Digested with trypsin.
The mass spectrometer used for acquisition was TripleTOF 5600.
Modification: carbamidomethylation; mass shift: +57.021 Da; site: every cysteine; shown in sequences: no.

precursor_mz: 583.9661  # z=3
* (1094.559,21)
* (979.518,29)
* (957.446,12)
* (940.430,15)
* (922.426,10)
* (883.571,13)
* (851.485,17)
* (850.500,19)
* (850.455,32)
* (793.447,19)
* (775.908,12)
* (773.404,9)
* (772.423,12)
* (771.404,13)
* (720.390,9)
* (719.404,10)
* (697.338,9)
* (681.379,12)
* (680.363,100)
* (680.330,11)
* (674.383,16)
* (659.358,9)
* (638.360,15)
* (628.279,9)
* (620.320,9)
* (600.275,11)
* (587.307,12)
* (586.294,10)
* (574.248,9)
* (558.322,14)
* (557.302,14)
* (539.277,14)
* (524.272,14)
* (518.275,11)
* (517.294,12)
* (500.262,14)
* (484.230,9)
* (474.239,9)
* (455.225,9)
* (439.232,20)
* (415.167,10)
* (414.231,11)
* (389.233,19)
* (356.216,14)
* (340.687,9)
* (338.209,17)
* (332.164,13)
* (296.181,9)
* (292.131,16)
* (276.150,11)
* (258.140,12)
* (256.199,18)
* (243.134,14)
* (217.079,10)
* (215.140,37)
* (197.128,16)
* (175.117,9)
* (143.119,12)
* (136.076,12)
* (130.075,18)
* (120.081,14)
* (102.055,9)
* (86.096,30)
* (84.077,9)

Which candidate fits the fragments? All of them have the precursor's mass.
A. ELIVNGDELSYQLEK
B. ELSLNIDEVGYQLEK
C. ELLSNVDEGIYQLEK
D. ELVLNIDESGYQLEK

C, sequence ELLSNVDEGIYQLEK.

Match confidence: very high, 99%
Peak annotations: 86.096 = Imm-L/I | 102.055 = a1 | 136.076 = Imm-Y | 215.140 = a2 | 243.134 = b2 | 258.140 = y2-H2O | 276.150 = y2 | 292.131 = int YQ | 338.209 = b3-H2O | 340.687 = y5²⁺ | 356.216 = b3 | 389.233 = y3 | 414.231 = int LSNV | 500.262 = y4-NH3 | 517.294 = y4 | 539.277 = b5-H2O | 557.302 = b5 | 638.360 = b6-H2O | 680.363 = y5 | 793.447 = y6 | 850.455 = y7 | 940.430 = b9-NH3 | 957.446 = b9 | 979.518 = y8